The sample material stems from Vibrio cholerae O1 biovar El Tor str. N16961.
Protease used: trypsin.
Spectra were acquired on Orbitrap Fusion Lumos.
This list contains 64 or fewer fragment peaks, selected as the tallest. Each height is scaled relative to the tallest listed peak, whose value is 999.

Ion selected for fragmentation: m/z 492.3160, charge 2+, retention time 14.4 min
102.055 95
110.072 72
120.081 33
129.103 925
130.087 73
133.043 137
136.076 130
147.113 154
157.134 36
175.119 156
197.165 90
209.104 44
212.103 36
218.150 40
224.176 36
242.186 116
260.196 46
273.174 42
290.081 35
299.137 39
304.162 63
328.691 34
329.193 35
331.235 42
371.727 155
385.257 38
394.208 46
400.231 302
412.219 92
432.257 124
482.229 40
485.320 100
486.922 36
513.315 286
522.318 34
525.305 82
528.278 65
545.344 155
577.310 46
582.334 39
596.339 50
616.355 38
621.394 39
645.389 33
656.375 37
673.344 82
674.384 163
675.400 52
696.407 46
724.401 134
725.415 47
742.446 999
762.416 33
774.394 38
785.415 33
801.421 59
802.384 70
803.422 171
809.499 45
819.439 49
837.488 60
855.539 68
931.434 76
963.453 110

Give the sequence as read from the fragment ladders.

Precursor: m/z 492.3160; charge: 2+; neutral mass: 982.617 Da.

Take water plus a proton (19.018) as the start and read the y series from the C-terminus:
y1 147.113: +128.095 = K
y2 218.150: +71.037 = A
y3 331.235: +113.085 = L/I
y? 645.389: +314.154 = a gap consistent with Q + W
y? 742.446: +97.057 = P
y? 855.539: +113.093 = L/I
Gap between the last y ion and the whole peptide (MH+): 128.09 = K

From these steps alone: KLP<gap 314.154>LAK. L is written for L/I.

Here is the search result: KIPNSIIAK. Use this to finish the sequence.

NSI weighs 314.159, for the gap of 314.154.
The whole peptide comes to 982.618 Da, against 982.617 measured.

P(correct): 0.99
Annotated peaks: 147.113 y_1, 218.150 y_2, 331.235 y_3, 645.389 y_6, 742.446 y_7, 371.727 y_7^2+, 855.539 y_8, 242.186 b_2, 129.103 y_1-H2O, 130.087 y_1-NH3, 725.415 y_7-NH3, 224.176 b_2-H2O, 299.137 int(PNS), 412.219 int(IPNS), 525.305 int(PNSII), 596.339 int(PNSIIA)
Probable co-eluting peptide: RTAAIC[Carbamidomethyl]EELKER/3 at m/z 492.59, with 175.119 y_1, 304.162 y_2, 329.193 b_3, 400.231 b_4, 432.257 y_3, 513.315 b_5, 545.344 y_4, 673.344 b_6, 674.384 y_5, 802.384 b_7, 803.422 y_6, 931.434 b_8, 963.453 y_7